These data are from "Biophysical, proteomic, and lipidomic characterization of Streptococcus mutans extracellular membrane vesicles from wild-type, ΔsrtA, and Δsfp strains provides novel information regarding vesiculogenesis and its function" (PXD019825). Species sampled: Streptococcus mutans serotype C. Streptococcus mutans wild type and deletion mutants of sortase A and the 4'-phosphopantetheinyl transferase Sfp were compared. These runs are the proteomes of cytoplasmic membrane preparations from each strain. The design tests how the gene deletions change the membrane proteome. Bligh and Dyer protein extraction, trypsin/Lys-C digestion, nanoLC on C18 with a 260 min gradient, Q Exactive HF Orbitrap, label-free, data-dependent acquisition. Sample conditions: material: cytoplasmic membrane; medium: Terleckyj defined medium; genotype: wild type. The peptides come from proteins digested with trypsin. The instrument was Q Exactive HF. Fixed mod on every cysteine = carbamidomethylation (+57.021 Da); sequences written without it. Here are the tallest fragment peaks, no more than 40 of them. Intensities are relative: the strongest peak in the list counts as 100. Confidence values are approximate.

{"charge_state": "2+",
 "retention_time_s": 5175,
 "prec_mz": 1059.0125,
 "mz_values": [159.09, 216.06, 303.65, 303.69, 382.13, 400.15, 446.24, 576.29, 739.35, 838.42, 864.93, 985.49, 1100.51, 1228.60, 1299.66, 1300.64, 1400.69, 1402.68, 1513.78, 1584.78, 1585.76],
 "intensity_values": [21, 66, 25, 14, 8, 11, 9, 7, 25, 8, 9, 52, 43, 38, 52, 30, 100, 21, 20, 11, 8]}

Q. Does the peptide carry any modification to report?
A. No, nothing to report.

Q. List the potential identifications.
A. {"WSDGSAITAKDFVYSWQR": 0.99}

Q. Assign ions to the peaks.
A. 159.09: Imm-W, 576.29: y4, 739.35: y5, 838.42: y6, 864.93: y15 2+, 985.49: y7, 1100.51: y8, 1228.60: y9, 1299.66: y10, 1400.69: y11, 1513.78: y12

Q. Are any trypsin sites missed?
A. The sequence shows 1: after K10.